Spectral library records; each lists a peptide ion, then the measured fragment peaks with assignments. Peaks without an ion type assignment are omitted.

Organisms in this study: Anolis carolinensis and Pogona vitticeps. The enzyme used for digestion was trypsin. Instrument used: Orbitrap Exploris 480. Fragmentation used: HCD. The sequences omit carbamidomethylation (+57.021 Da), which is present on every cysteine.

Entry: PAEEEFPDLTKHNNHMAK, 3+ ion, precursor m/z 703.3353
110.072 25 immonium H
120.081 16 immonium F
129.103 88 y1-H2O
141.103 91 a2
147.113 25 y1
169.098 76 b2
185.093 12 internal-PD-CO
201.088 16 internal-AE
201.125 13 y2-NH3
213.088 66 internal-PD
218.151 49 y2
259.094 29 internal-EE
298.140 31 b3
326.173 34 internal-PDL
349.192 37 y3
370.125 12 internal-EEE-H2O
388.136 16 internal-EEE
426.202 19 y7++
427.218 17 internal-PDLT
459.176 12 internal-AEEE
486.253 20 y4
540.774 12 y9++
555.315 19 internal-PDLTK
556.225 20 b5
597.315 61 y10++
654.834 25 y11++
694.352 47 y12-H2O++
694.845 67 y12-NH3++
714.339 42 y6
776.889 30 y13++
832.402 14 y14-H2O++
834.378 16 y7-NH3
841.414 18 y14++
851.398 100 y7
896.933 13 y15-H2O++
897.420 20 y15-NH3++
905.939 24 y15++
961.457 20 y16-H2O++
961.945 18 y16-NH3++
970.460 36 y16++
979.493 33 y8
997.464 16 y17-NH3++
1005.977 44 y17++
1080.538 36 y9
1193.624 16 y10
1308.649 16 y11
1405.702 41 y12
Probability correct: 99%